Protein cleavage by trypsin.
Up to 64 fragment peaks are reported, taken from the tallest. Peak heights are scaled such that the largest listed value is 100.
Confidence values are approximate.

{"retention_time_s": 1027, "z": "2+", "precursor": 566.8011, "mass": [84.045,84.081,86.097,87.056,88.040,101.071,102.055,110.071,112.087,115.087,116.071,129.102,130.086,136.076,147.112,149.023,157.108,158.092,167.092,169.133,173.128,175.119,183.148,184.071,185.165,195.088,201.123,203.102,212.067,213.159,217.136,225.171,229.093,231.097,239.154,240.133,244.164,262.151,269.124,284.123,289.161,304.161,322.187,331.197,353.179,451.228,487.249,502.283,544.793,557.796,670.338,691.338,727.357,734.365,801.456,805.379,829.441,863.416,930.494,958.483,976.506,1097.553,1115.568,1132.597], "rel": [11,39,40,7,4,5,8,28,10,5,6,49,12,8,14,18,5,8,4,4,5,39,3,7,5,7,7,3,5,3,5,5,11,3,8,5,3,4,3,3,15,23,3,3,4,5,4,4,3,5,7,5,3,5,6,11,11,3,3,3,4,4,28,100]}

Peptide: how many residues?
9 residues long.

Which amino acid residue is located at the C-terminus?
R (arginine).

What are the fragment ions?
immonium E-H2O: 84.045
immonium L/I: 86.097
immonium E: 102.055
immonium R-NH3: 112.087
y1-H2O: 157.108
y1-NH3: 158.092
y1: 175.119
y2: 304.161
precursor-H2O++: 557.796
y6: 734.365
b7: 829.441
y7: 863.416
a8: 930.494
b8: 958.483
precursor: 1132.597

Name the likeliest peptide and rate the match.
RIQ[+0.9840]TVTEER
Reliability: firm, 98%